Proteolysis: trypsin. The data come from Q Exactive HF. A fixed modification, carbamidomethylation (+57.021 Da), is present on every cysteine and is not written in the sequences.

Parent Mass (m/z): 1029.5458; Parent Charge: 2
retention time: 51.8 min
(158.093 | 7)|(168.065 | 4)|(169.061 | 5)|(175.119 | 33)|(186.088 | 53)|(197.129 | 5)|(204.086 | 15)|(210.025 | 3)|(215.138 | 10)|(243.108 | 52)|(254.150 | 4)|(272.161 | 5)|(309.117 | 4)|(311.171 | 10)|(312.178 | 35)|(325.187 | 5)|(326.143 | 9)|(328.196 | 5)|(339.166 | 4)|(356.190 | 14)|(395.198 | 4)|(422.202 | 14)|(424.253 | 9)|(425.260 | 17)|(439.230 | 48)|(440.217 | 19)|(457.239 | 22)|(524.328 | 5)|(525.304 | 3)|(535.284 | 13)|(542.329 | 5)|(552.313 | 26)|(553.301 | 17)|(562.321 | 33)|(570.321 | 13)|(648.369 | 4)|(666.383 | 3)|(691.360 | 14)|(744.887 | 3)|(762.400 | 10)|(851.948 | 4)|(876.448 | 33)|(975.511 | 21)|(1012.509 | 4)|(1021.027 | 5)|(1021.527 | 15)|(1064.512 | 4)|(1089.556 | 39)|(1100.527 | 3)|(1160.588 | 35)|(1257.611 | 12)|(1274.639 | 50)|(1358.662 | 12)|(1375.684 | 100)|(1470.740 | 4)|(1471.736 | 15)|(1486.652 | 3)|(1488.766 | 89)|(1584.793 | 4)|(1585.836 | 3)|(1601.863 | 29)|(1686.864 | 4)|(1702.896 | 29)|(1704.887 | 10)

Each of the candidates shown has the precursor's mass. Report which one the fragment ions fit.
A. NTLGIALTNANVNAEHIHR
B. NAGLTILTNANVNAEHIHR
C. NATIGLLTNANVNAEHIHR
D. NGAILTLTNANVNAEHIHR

B
Matches (b and y ions) = 15 for A, 22 for B, 18 for C and 19 for D.

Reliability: 0.99
Fragment assignments: 158.093 (a2), 169.061 (b2-NH3), 175.119 (y1), 186.088 (b2), 197.129 (internal LT-H2O), 215.138 (internal LT), 243.108 (b3), 254.150 (internal GLT-H2O), 272.161 (internal GLT), 312.178 (y2), 328.196 (a4), 339.166 (b4-NH3), 356.190 (b4), 425.260 (y3), 439.230 (b5-H2O), 440.217 (b5-NH3), 457.239 (b5), 542.329 (a6), 552.313 (b6-H2O), 553.301 (b6-NH3), 562.321 (y4), 570.321 (b6), 666.383 (b7-NH3), 691.360 (y5), 744.887 (y13++), 762.400 (y6), 851.948 (y15++), 876.448 (y7), 975.511 (y8), 1021.027 (parent-NH3++), 1089.556 (y9), 1160.588 (y10), 1257.611 (y11-NH3), 1274.639 (y11), 1358.662 (y12-NH3), 1375.684 (y12), 1470.740 (y13-H2O), 1471.736 (y13-NH3), 1488.766 (y13), 1601.863 (y14), 1702.896 (y15)